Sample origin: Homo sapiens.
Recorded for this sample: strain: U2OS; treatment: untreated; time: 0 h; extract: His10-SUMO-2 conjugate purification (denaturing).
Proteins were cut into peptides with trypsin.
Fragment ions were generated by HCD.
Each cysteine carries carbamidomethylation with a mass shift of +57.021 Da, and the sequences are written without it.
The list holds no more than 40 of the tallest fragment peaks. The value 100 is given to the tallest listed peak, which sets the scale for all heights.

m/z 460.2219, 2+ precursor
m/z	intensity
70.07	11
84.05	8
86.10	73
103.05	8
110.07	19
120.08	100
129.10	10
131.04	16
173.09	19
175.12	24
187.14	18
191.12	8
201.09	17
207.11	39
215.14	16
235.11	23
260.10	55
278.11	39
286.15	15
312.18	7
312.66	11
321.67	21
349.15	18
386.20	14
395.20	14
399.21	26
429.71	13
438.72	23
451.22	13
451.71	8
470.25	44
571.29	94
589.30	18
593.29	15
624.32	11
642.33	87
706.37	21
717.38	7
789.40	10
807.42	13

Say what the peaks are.
- a1, 103.05
- imm. H, 110.07
- imm. F, 120.08
- b1, 131.04
- int AT, 173.09
- y1, 175.12
- b2-H2O, 260.10
- b2, 278.11
- y5++, 286.15
- y2, 312.18
- y6-H2O++, 312.66
- y6++, 321.67
- b3, 349.15
- y7-H2O++, 386.20
- y7++, 395.20
- y3, 399.21
- precursor-H2O++, 451.22
- precursor-NH3++, 451.71
- y4, 470.25
- y5, 571.29
- y6-H2O, 624.32
- y6, 642.33
- y7, 789.40

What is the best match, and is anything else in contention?
(carb)-SFATASHR
Match confidence: 0.99

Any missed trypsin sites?
None present.

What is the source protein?
Bcl-2-associated transcription factor 1 (BCLAF1, Q9NYF8), residues 422 to 429.

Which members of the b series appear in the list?
b1, b2 and b3.